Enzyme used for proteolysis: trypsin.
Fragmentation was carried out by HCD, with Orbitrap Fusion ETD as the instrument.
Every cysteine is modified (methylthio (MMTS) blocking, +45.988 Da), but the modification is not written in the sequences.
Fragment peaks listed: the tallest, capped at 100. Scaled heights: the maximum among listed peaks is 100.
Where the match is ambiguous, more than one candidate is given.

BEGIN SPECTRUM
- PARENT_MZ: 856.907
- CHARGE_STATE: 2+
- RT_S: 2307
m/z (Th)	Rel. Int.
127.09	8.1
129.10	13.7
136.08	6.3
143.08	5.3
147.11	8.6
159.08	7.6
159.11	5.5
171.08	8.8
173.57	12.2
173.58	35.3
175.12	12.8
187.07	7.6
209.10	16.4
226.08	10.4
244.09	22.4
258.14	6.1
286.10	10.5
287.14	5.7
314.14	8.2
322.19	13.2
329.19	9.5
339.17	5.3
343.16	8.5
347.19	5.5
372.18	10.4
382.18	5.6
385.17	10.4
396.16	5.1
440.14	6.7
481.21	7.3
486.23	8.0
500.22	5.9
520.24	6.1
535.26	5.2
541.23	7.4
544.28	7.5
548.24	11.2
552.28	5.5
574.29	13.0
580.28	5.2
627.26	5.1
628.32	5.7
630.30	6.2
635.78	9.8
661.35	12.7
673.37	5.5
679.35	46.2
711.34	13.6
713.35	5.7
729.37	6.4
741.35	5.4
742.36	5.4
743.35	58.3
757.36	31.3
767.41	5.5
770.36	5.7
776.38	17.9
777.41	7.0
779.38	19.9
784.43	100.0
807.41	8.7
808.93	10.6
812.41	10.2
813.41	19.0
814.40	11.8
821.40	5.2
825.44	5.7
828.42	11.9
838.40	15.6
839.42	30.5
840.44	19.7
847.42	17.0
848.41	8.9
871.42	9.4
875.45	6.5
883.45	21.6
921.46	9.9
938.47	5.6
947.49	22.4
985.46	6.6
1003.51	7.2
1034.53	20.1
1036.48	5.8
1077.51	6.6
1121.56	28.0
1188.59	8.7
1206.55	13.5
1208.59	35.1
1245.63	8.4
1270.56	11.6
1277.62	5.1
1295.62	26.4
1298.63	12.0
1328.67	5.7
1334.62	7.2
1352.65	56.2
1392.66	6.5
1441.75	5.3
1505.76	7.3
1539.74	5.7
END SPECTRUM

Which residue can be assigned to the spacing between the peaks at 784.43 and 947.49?
gap=163.06; residue=tyrosine (Y); residue mass=163.06

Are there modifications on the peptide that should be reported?
Negative.

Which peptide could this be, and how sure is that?
#1 SSSVGSSSSYPISSAGPR | 0.99

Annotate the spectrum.
immonium Y = 136.08 | y1 = 175.12 | b3-H2O = 244.09 | y3 = 329.19 | b4-H2O = 343.16 | y11-H2O^2 = 552.28 | y6 = 574.29 | y8-NH3 = 767.41 | y8 = 784.43 | precursor-NH3^2 = 848.41 | y9 = 947.49 | y10 = 1034.53 | y11 = 1121.56 | y12 = 1208.59 | y13-H2O = 1277.62 | y13 = 1295.62 | y14-H2O = 1334.62 | y14 = 1352.65

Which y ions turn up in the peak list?
y1, y3, y6, y8, y9, y10, y11, y12, y13 and y14.

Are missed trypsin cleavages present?
It has none.

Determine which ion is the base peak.
m/z 784.43 is y8: the last 8 residues (PISSAGPR), charge 1+.